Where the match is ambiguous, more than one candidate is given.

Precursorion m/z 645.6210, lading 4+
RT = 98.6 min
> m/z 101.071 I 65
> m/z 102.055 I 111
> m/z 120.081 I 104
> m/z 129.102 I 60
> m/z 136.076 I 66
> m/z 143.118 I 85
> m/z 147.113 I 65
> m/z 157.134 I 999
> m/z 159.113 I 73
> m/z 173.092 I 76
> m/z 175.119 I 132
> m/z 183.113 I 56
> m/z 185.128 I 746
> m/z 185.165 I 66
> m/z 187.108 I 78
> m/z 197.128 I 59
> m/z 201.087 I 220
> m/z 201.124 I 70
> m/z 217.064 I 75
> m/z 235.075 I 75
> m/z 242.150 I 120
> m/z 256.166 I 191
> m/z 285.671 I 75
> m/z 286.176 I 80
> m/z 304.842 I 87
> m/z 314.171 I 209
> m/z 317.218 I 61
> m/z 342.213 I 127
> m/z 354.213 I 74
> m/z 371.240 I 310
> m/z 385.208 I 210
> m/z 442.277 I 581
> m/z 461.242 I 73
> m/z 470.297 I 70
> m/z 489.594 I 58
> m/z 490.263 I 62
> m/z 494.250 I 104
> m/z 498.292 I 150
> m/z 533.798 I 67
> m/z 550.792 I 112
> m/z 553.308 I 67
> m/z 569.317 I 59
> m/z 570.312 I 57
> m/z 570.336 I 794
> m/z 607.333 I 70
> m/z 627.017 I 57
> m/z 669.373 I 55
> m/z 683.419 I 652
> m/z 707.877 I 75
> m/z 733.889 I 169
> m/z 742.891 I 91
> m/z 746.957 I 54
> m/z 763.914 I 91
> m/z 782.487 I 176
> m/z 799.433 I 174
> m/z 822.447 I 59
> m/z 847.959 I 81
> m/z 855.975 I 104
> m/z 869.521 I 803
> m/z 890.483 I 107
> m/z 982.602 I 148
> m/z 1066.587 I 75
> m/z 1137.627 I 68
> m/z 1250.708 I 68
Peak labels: a2 (157.134) | y8 (869.521) | y5 (570.336) | b2 (185.128) | y6 (683.419) | y4 (442.277) | y3 (371.240) | int. AE (201.087) | b4 (385.208) | int. LAE (314.171) | b3 (256.166) | y7 (782.487) | b15²⁺ (799.433) | b14-H2O²⁺ (733.889) | b5 (498.292) | y9 (982.602) | y1 (175.119) | y6²⁺ (342.213) | int. LQ (242.150) | Imm-E (102.055) | b17-H2O²⁺ (890.483) | b16²⁺ (855.975) | b14²⁺ (742.891) | int. SV (187.108) | int. AE-CO (173.092) | y5²⁺ (285.671) | int. SM[Oxidation]-H2O (217.064) | int. SM[Oxidation] (235.075) | y3-NH3 (354.213) | int. LLSM[Oxidation] (461.242) | int. SV-CO (159.113) | int. LS (201.124) | a5 (470.297) | b12 (1250.708) | b11 (1137.627) | y5-NH3 (553.308) | Imm-Q (101.071) | b11²⁺ (569.317) | int. PV (197.128) | int. LS-H2O (183.113) | b13²⁺ (669.373)
Call: ALAELPSREGLLSM[Oxidation]LLSVLQAPVR, 99%
Chemical formula: C114H199N31O34S
Matched intensity: 83%
Bond coverage: 16 of 23
Source protein: Large ribosomal subunit protein uL10 (rplJ, P42923)
Position in protein: 125-148
Measured neutral mass: 2578.455 Da

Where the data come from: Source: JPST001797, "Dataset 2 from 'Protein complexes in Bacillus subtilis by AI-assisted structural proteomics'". The sample material stems from Bacillus subtilis subsp. subtilis str. 168. Experimental condition: strain: 168; material: cell debris (insoluble fraction); treatment: in-cell crosslinking with DSSO; fraction: SCX 5. Proteolysis: trypsin. Instrument | Q Exactive HF.